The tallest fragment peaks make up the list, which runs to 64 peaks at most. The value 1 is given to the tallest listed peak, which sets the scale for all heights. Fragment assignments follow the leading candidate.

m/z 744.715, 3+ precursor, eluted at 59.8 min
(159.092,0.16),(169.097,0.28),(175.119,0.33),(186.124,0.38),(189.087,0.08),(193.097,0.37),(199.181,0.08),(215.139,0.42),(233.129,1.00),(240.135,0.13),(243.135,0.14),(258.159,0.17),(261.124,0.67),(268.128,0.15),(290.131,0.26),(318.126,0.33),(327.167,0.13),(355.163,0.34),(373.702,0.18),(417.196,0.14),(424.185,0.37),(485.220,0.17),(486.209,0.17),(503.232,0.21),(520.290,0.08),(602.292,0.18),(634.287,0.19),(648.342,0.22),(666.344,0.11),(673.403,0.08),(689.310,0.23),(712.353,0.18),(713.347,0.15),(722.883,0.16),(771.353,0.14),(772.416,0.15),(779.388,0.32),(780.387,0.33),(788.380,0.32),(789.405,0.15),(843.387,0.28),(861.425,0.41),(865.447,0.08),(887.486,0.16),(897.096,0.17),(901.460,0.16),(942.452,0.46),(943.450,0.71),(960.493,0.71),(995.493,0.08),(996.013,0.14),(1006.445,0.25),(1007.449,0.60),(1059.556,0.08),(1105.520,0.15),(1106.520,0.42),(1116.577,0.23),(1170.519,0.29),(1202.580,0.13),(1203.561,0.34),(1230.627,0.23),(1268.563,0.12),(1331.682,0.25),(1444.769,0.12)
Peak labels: y6²⁺ (373.702), y7 (861.425), y8 (960.493), y9 (1059.556), y10 (1116.577), y11 (1230.627), y12 (1331.682), y12²⁺ (666.344), y13 (1444.769), y13²⁺ (722.883), y14²⁺ (772.416), b4 (503.232), b5 (689.310), b6 (788.380), b7 (901.460), b15²⁺ (865.447), y8-NH3 (943.450), b3-NH3 (355.163), b4-H2O (485.220), b4-NH3 (486.209), b6-NH3 (771.353), internal MWV (417.196), imm W (159.092)
Peptide: DAK(cam)MWVLTNGVVDSRPC(cam)VK
P(correct): 65%
Lower-ranked matches: D(cam)AKMWVLTNGVVDSRPC(cam)VK (confidence 5%); another sequence or form (confidence 30%)
Too few site-determining ions to place the modification firmly.
Observed mass: 2231.123 Da

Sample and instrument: Sample source (organism): Dreissena polymorpha. For digestion, trypsin was used. Instrument of acquisition: Q Exactive HF.